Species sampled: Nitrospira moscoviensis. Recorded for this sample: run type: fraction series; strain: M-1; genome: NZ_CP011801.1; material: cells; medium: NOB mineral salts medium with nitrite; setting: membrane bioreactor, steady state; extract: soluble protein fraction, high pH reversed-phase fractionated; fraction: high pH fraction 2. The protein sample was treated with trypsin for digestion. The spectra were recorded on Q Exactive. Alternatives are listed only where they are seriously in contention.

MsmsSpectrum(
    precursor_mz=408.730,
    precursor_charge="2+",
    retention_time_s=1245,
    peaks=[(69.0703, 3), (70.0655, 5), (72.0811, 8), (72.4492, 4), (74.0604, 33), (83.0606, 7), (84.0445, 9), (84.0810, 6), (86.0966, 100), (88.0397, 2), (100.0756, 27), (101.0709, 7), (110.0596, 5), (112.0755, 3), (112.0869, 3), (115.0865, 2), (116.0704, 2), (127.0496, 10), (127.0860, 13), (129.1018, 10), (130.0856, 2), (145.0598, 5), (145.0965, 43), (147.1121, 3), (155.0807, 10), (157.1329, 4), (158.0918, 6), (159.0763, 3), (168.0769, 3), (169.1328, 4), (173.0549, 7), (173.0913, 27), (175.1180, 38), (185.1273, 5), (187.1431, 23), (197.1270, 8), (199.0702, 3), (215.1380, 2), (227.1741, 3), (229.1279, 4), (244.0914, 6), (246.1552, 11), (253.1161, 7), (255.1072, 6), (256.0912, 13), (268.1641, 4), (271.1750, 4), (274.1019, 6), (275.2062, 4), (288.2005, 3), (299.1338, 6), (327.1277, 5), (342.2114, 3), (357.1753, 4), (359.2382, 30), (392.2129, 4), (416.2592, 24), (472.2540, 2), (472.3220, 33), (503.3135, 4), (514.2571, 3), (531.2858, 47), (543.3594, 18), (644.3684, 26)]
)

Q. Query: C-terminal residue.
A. R (arginine).

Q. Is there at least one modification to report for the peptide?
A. Modifications to report: none.

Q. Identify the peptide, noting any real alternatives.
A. ATIDQIR, probability 0.95

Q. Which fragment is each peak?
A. imm(L/I) at 86.10 | y4 at 531.29 | a2 at 145.10 | y1 at 175.12 | imm(T) at 74.06 | b2 at 173.09 | y5 at 644.37 | y3 at 416.26 | internal TI-CO at 187.14 | b2-H2O at 155.08 | imm(Q-NH3) at 84.04 | internal TI-H2O at 197.13 | imm(Q) at 101.07 | y1-NH3 at 158.09 | internal DQ at 244.09 | y2-NH3 at 271.18 | b3-H2O at 268.16 | internal IDQ at 357.18 | y2 at 288.20 | imm(R-NH3) at 112.09 | y4-NH3 at 514.26 | internal TI at 215.14 | imm(D) at 88.04

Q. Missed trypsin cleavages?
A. Missed sites: 0.

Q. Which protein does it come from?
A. 4-hydroxy-3-methylbut-2-en-1-yl diphosphate synthase (flavodoxin) (ispG, A0A0K2G879), residues 39 to 45.